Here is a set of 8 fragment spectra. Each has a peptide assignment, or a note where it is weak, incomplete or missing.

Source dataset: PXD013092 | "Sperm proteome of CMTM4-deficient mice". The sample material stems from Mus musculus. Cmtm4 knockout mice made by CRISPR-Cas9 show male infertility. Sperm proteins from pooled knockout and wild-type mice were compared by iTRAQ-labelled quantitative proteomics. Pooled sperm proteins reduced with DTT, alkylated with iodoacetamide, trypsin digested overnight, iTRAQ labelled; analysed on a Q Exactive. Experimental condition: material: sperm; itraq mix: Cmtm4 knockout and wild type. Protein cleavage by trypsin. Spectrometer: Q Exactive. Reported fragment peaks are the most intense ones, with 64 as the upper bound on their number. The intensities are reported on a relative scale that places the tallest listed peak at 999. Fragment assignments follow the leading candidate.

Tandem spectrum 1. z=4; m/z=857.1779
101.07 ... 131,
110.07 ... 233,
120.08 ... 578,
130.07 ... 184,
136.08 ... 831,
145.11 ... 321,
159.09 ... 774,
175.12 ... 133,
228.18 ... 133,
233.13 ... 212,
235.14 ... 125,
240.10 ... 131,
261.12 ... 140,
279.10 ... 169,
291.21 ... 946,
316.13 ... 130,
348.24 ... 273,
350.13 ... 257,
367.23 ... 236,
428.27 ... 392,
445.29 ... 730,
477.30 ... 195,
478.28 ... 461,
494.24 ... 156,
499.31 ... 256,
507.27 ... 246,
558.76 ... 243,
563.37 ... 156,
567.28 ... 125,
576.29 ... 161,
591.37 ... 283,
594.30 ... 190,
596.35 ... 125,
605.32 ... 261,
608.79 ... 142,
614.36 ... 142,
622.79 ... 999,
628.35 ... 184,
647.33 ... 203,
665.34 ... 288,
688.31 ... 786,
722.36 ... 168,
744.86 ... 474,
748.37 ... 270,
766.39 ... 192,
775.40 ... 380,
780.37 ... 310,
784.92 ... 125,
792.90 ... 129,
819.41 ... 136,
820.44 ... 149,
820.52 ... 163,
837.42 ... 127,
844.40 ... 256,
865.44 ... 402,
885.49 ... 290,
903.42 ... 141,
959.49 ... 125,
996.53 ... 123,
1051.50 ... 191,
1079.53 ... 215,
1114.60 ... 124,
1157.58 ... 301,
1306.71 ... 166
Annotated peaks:
- imm. Q, 101.07
- imm. F, 120.08
- imm. Y, 136.08
- whole tag, 145.11
- imm. W, 159.09
- y_1, 291.21
- internal YDA, 350.13
- b_3, 507.27
- b_4-H2O, 576.29
- b_4, 594.30
- y_7²⁺, 596.35
- b_5-H2O, 647.33
- b_5, 665.34
- b_6-H2O, 748.37
- b_6, 766.39
- y_10²⁺, 784.92
- b_7-H2O, 819.41
- y_11²⁺, 820.44
- y_4, 820.52
- b_7, 837.42
- y_13²⁺, 959.49
- b_9, 1079.53
- y_8, 1306.71
Peptide: [+144.1021]-TNFSATANQWEIYDAYVDELEK[+144.1021]QEK[+144.1021] picked at isotope +1 (confident, 99%)
Modified residues: an iTRAQ 4-plex tag on the N-terminus, an iTRAQ 4-plex tag on K22 and an iTRAQ 4-plex tag on K25 | Bonds covered: 13 of 24

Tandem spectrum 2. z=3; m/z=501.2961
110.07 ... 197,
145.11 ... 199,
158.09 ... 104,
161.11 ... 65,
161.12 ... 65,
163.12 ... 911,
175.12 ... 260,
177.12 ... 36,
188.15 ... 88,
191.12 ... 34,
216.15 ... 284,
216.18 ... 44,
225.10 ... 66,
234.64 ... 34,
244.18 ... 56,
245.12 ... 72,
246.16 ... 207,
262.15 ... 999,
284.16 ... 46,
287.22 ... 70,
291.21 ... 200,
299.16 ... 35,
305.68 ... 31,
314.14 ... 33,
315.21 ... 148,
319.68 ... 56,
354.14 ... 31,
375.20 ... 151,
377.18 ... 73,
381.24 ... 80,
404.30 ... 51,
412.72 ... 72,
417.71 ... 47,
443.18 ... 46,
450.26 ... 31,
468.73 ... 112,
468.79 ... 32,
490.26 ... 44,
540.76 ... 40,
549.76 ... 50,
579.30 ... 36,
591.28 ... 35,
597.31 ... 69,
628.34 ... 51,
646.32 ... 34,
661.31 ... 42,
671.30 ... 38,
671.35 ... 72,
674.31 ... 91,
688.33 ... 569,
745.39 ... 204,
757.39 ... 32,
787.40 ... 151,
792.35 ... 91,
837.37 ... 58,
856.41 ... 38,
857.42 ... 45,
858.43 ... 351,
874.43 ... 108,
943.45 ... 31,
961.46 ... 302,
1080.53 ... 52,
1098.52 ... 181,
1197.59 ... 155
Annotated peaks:
- imm. H, 110.07
- whole tag, 145.11
- b_3²⁺, 284.16
- y_1, 291.21
- b_4²⁺, 319.68
- y_2, 404.30
- b_8-NH3²⁺, 490.26
- b_10-NH3²⁺, 597.31
Peptide: [+144.1021]-REHALTSGTIK[+144.1021] picked at isotope +1 (possible, 45%)

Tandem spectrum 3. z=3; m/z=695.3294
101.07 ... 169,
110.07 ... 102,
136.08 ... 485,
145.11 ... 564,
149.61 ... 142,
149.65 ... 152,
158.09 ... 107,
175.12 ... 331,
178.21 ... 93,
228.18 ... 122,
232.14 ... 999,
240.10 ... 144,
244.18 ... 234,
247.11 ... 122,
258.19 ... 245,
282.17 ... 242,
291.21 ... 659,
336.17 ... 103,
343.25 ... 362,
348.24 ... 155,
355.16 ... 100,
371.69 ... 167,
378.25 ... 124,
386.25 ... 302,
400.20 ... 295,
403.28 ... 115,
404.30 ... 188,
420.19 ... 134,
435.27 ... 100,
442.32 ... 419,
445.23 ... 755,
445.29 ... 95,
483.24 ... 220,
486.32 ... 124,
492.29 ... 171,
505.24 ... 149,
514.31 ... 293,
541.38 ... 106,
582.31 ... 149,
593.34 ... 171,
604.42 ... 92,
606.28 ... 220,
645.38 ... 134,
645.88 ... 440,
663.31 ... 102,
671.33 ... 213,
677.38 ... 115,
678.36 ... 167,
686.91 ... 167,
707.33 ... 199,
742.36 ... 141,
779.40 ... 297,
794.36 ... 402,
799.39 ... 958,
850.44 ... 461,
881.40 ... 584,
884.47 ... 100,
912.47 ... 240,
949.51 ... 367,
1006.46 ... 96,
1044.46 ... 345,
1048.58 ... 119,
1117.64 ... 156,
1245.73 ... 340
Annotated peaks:
- imm. Q, 101.07
- imm. H, 110.07
- imm. Y, 136.08
- whole tag, 145.11
- y_1-NH3, 158.09
- y_1, 175.12
- y_2, 232.14
- b_1, 282.17
- b_4²⁺, 336.17
- internal PEAG, 355.16
- b_5²⁺, 371.69
- b_6²⁺, 400.20
- b_2, 445.23
- y_5, 505.24
- y_6, 606.28
- y_13-NH3²⁺, 663.31
- b_4, 671.33
- y_7, 707.33
- b_5, 742.36
- y_8, 794.36
- b_6, 799.39
- y_9, 881.40
- a_7, 884.47
- b_7, 912.47
- y_10, 1044.46
Peptide: [+144.1021]-HYPEAGIQYSSTTTGDGR (confident, 99%)
Modified residues: an iTRAQ 4-plex tag on the N-terminus | Bonds covered: 14 of 17

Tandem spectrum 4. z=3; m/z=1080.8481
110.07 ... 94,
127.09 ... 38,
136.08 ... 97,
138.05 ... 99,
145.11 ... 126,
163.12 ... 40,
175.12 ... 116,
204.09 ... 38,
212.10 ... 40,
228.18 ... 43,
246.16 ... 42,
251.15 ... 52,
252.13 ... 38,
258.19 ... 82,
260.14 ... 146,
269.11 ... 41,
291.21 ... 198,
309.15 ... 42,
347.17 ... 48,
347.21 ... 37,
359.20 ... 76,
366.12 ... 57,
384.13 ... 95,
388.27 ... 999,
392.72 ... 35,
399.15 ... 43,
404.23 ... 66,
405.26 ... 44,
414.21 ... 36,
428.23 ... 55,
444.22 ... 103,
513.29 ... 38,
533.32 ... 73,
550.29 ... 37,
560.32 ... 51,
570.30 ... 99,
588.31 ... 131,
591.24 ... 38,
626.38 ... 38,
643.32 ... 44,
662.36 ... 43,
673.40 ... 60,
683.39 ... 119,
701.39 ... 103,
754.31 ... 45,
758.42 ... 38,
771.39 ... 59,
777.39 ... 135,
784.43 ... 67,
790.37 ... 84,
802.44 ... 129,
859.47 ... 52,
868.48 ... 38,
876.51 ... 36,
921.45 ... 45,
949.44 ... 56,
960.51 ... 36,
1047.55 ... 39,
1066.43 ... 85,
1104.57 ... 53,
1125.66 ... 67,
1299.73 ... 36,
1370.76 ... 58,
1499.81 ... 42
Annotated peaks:
- imm. H, 110.07
- imm. Y, 136.08
- whole tag, 145.11
- internal PGG, 212.10
- b_1, 246.16
- internal LH, 251.15
- internal GPP, 252.13
- internal HM, 269.11
- y_1, 291.21
- y_4-NH3²⁺, 309.15
- b_2, 347.21
- internal HMD, 384.13
- y_2, 388.27
- internal PN[+0.9840]GE, 399.15
- b_3, 404.23
- internal YLH, 414.21
- a_5, 560.32
- b_5-H2O, 570.30
- b_5, 588.31
- a_6, 673.40
- b_6-H2O, 683.39
- b_6, 701.39
- y_5, 771.39
- b_7-H2O, 784.43
- b_7, 802.44
- b_8, 859.47
- b_9, 960.51
- b_10, 1047.55
- b_11, 1104.57
Peptide: [+144.1021]-TTGPSLTGTSGPPGGYPN[+0.9840]GEGYYLHMDPK[+144.1021] (probable, 85%)
Modified residues: an iTRAQ 4-plex tag on the N-terminus, deamidation on N18 and an iTRAQ 4-plex tag on K29 | Bonds covered: 13 of 28

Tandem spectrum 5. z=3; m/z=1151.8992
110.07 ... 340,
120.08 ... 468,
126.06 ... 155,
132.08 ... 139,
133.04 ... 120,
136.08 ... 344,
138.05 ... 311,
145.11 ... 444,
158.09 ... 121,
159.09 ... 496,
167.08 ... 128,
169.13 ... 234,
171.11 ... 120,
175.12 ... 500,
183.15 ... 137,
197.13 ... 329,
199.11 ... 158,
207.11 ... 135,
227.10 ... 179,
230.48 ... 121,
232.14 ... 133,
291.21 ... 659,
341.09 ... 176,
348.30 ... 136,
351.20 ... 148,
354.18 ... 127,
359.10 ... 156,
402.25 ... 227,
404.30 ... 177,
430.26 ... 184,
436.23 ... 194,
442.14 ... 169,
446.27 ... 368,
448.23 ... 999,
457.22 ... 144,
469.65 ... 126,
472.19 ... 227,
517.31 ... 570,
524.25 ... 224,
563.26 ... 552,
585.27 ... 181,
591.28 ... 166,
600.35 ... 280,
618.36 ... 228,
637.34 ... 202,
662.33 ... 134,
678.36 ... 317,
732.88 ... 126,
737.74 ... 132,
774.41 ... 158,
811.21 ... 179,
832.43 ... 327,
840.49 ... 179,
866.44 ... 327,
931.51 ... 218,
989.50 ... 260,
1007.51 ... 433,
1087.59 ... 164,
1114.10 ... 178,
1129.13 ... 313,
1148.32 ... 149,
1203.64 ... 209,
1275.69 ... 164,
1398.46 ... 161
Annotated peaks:
- imm. C(cam), 133.04
- whole tag, 145.11
- y_1-NH3, 158.09
- imm. W, 159.09
- internal PV-CO, 169.13
- internal GL, 171.11
- y_1, 175.12
- internal PV, 197.13
- internal PT, 199.11
- b_1, 232.14
- b_3, 446.27
- y_3, 448.23
- b_4, 517.31
- y_4, 563.26
- b_5-H2O, 600.35
- b_5, 618.36
- y_5, 662.33
- y_13-NH3²⁺, 678.36
- b_7-H2O, 774.41
- y_7, 832.43
- y_8, 931.51
- b_9-H2O, 989.50
- b_9, 1007.51
- y_10, 1087.59
- b_11, 1203.64
- y_12, 1275.69
Peptide: [+144.1021]-STLATSSSQPVWLTAMDC[+57.0215]PTSGVVGLVN[+0.9840]C[+57.0215]LR picked at isotope +1 (probable, 90%)
Modified residues: an iTRAQ 4-plex tag on the N-terminus, carbamidomethylation on C18, deamidation on N28 and carbamidomethylation on C29 | Bonds covered: 14 of 30

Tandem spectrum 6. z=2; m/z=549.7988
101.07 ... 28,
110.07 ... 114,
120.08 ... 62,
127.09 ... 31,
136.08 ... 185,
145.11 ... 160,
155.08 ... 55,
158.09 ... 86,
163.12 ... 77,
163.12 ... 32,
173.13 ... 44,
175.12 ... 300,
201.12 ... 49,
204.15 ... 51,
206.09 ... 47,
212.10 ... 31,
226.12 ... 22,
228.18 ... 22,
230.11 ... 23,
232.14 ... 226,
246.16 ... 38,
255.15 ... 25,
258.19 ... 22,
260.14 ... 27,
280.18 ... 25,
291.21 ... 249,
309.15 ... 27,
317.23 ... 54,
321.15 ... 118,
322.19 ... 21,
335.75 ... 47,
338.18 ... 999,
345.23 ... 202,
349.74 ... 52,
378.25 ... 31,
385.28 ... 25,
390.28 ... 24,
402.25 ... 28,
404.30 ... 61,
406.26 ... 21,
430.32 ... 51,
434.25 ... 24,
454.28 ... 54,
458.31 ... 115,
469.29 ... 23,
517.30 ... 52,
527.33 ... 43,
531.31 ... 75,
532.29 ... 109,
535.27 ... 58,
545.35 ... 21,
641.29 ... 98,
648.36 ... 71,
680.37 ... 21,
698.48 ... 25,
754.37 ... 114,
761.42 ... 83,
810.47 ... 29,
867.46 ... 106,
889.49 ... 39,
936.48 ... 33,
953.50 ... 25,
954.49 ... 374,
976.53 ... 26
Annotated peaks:
- imm. Y, 136.08
- whole tag, 145.11
- y_1-NH3, 158.09
- internal LS-CO, 173.13
- y_1, 175.12
- internal LS, 201.12
- a_1, 204.15
- b_1, 232.14
- a_2, 317.23
- y_2-NH3, 321.15
- y_2, 338.18
- b_2, 345.23
- a_3, 430.32
- b_3, 458.31
- b_4-H2O, 527.33
- b_4, 545.35
- y_5, 641.29
- y_6, 754.37
- b_6, 761.42
- y_7, 867.46
Peptide: [+144.1021]-SILSTDYR (confident, 98%)
Modified residues: an iTRAQ 4-plex tag on the N-terminus | Bonds covered: 6 of 7 | Specificity: one end was not made by the enzyme

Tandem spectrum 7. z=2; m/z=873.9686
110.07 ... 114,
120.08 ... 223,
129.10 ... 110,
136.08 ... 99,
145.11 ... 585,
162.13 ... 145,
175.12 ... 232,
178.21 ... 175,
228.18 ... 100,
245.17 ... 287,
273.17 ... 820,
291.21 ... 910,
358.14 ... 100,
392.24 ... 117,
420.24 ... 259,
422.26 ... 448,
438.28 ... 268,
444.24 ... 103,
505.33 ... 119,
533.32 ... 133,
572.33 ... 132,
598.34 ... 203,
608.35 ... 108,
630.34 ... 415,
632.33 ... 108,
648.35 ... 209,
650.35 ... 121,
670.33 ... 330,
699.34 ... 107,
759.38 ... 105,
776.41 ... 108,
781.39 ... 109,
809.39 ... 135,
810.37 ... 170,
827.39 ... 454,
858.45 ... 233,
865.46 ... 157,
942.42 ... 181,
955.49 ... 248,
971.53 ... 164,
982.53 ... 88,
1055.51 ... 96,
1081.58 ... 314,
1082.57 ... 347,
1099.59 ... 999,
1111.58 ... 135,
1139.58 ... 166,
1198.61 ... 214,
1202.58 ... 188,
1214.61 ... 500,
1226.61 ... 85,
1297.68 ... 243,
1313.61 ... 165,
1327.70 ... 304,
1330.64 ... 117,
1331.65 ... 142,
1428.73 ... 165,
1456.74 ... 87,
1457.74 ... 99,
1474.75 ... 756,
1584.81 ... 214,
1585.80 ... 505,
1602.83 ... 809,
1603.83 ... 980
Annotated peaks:
- imm. F, 120.08
- whole tag, 145.11
- a_1, 245.17
- b_1, 273.17
- y_1, 291.21
- a_2, 392.24
- b_2, 420.24
- y_2, 422.26
- a_3, 505.33
- b_3, 533.32
- y_4, 608.35
- b_4-H2O, 630.34
- b_4, 648.35
- y_5, 759.38
- b_5, 776.41
- y_6, 858.45
- p-NH3²⁺, 865.46
- y_7, 971.53
- y_8-H2O, 1081.58
- y_8-NH3, 1082.57
- y_8, 1099.59
- a_8, 1111.58
- b_8, 1139.58
- a_9, 1198.61
- y_9, 1214.61
- b_9, 1226.61
- y_10, 1327.70
- y_11-NH3, 1457.74
- y_11, 1474.75
Peptide: [+144.1021]-QFIDQLVESVMK[+144.1021] plus a sodium ion in place of a proton (+21.982 Da), site not determined (probable, 90%)

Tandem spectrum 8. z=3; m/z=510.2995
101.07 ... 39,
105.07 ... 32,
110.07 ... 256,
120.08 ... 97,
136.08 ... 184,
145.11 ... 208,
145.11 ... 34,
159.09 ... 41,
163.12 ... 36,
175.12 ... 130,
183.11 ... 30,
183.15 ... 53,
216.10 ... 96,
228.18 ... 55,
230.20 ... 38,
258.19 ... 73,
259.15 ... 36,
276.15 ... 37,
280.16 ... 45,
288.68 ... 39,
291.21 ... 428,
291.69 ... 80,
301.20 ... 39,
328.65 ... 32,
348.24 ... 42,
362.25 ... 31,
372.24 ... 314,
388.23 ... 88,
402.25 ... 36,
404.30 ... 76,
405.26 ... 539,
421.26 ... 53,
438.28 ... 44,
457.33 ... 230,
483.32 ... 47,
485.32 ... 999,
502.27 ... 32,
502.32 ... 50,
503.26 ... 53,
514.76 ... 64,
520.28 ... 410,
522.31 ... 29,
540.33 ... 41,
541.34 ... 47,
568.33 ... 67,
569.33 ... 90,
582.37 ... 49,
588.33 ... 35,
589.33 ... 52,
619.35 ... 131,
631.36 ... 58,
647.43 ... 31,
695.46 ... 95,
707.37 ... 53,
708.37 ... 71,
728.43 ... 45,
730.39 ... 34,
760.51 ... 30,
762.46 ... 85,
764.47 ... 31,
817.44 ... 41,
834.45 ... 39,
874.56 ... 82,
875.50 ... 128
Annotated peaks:
- imm. Q, 101.07
- whole tag, 145.11
- internal SQ, 216.10
- a_1, 230.20
- b_1, 258.19
- y_1, 291.21
- b_2, 372.24
- y_2-NH3, 388.23
- y_2, 405.26
- a_3, 457.33
- b_3, 485.32
- y_3-H2O, 502.27
- y_3-NH3, 503.26
- y_3, 520.28
- b_4, 582.37
- y_4, 619.35
- b_5, 695.46
- y_5-NH3, 730.39
- b_6-H2O, 764.47
- y_6, 834.45
Peptide: [+144.1021]-LNIPISQVN[+0.9840]NK[+144.1021] (confident, 99%)
Modified residues: an iTRAQ 4-plex tag on the N-terminus, deamidation on N9 and an iTRAQ 4-plex tag on K11 | Bonds covered: 9 of 10